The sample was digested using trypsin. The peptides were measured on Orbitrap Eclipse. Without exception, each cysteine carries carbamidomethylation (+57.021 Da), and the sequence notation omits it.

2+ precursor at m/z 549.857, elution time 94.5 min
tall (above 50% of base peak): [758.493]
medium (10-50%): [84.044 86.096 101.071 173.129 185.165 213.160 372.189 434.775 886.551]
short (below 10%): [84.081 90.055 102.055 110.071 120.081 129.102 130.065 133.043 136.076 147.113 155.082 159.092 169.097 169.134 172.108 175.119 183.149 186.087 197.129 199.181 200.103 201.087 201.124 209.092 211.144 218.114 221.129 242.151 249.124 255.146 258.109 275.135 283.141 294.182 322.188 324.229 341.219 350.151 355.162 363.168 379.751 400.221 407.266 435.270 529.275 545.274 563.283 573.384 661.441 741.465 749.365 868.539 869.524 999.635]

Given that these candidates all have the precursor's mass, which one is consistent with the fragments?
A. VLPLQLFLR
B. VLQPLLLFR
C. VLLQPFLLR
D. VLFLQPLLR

VLQPLLLFR, choice B.

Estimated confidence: almost certain, 99%
Peak annotations: 175.119 (y1); 322.188 (y2); 435.270 (y3); 661.441 (y5); 758.493 (y6); 379.751 (y6^2+); 886.551 (y7); 999.635 (y8); 213.160 (b2); 341.219 (b3); 741.465 (y6-NH3); 869.524 (y7-NH3); 185.165 (a2); 183.149 (internal PL-CO); 211.144 (internal PL); 242.151 (internal LQ); 324.229 (internal PLL); 84.044 (imm(Q-NH3)); 86.096 (imm(L/I)); 101.071 (imm(Q)); 120.081 (imm(F))